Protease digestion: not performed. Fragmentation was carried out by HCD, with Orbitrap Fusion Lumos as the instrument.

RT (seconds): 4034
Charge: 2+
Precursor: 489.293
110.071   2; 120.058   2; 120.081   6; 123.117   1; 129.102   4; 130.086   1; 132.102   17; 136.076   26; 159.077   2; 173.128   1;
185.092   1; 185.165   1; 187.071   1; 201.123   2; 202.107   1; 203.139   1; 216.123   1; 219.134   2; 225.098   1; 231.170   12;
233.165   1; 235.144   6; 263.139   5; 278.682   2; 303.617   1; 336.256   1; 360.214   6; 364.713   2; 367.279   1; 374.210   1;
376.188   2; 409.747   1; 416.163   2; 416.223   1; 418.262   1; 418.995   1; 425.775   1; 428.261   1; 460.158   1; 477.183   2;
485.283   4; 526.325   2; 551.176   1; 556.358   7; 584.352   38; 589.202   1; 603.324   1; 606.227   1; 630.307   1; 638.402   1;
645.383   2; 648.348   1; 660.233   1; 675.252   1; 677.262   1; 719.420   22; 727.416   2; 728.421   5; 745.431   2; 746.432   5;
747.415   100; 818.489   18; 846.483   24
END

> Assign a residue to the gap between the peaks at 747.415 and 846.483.
A gap of 99.068 fits valine (V), residue mass 99.068.

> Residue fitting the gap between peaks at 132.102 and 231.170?
Spacing 99.068 -> valine (V), residue mass 99.068.

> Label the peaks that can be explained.
132.102 -> y1 | 136.076 -> imm(Y) | 231.170 -> y2 | 235.144 -> int(VY-CO) | 263.139 -> int(VY) | 374.210 -> b7^2 | 428.261 -> b4 | 485.283 -> b5 | 556.358 -> a6 | 584.352 -> b6 | 719.420 -> a7 | 747.415 -> b7 | 818.489 -> a8 | 846.483 -> b8

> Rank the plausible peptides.
SRALGVYVL
Est. probability: 99%
Other possibilities: n/a